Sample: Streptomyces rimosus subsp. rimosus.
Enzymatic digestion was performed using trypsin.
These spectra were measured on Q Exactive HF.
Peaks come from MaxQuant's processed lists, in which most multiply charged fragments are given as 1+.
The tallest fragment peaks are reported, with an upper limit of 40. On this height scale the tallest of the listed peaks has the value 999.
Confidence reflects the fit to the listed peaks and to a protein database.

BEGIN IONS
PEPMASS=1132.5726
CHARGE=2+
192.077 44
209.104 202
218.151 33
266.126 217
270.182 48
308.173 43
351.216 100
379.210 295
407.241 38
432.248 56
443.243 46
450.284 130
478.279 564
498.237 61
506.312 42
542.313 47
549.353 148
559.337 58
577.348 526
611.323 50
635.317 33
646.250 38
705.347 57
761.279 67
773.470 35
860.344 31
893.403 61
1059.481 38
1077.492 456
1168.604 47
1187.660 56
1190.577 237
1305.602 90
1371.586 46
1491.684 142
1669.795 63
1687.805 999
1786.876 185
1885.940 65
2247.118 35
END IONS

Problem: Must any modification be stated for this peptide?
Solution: Negative.

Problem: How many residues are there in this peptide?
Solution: 22 residues.

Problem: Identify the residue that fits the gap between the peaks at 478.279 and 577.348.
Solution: A residue mass of 99.068, that of valine (V), matches the observed gap of 99.069.

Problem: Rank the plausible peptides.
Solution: AHGLVVPVWDLPSGMSADDVAK
P(correct): 99%

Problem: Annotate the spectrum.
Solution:
209.104: b2
218.151: y2
266.126: b3
270.182: int. GLV
308.173: int. HGL
351.216: a4
379.210: b4
407.241: int. HGLV
432.248: y4
450.284: a5
478.279: b5
498.237: int. PVWD
549.353: a6
559.337: b6-H2O
577.348: b6
611.323: int. PVWDL
705.347: y7
773.470: b8
893.403: y9
1059.481: y11-H2O
1077.492: y11
1187.660: b11
1190.577: y12
1305.602: y13
1491.684: y14
1669.795: y16-H2O
1687.805: y16
1786.876: y17
1885.940: y18

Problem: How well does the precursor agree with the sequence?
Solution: The theoretical value, m/z 1132.5726, yields a relative error of 0.0 ppm.

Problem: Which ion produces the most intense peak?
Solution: The peak at m/z 1687.805 belongs to y16, i.e. the last 16 residues (PVWDLPSGMSADDVAK), charge 1+.

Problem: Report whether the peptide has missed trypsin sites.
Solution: Zero missed sites.

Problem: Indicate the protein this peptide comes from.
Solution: Preprotein translocase subunit SecA (SRIMR7_19080, A0ABY3Z1X5), residues 263 to 284.